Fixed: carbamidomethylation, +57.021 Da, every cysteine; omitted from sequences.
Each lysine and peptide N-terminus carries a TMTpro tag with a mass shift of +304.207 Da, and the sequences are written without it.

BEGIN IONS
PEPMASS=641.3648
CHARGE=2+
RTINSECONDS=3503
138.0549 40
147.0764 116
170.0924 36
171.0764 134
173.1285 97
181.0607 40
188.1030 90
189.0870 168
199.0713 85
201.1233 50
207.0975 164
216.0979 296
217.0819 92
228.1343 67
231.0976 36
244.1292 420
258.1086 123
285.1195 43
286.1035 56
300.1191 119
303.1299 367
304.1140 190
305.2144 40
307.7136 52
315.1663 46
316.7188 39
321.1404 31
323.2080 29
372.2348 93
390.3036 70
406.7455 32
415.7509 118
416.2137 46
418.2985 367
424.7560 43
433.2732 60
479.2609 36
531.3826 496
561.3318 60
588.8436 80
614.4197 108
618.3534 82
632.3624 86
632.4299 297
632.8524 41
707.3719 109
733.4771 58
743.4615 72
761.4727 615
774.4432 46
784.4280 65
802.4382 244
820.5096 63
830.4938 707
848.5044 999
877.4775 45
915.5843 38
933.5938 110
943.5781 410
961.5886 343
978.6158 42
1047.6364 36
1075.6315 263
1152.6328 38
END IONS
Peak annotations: y2 = 207.0975, y3 = 321.1404, b1 = 418.2985, b2 = 531.3826, b3 = 632.4299, b4 = 761.4727, b5 = 848.5044, b6 = 961.5886, b7 = 1075.6315, y2-H2O = 189.0870, y3-H2O = 303.1299, y3-NH3 = 304.1140, y4-H2O = 416.2137, b3-H2O = 614.4197, b4-H2O = 743.4615, b5-H2O = 830.4938, b6-H2O = 943.5781, a1 = 390.3036, a4 = 733.4771, a5 = 820.5096, a6 = 933.5938, a7 = 1047.6364, p-H2O++ = 632.3624, p-NH3++ = 632.8524, internal SL-CO = 173.1285, internal NT-CO = 188.1030, internal ES-H2O = 199.0713, internal SL = 201.1233, internal NT = 216.0979, internal ES = 217.0819, internal LN = 228.1343, internal TE = 231.0976, internal SLN = 315.1663, intact tag = 305.2144
Possible sequences:
* IITESLNTS, probability 0.99
Molecular formula: C49[13C]7H97N11[15N]2O20 | Error: +0.2 ppm | Cleavages seen: 7 of 8 | Protein's organism: Mus musculus | Precursor neutral mass: 1280.715 Da | Specificity: one end was not made by the enzyme | Residues whose order the peaks leave open: T8-S9

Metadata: This sample is of Mus musculus origin. Protease: trypsin. Spectra were acquired by HCD fragmentation.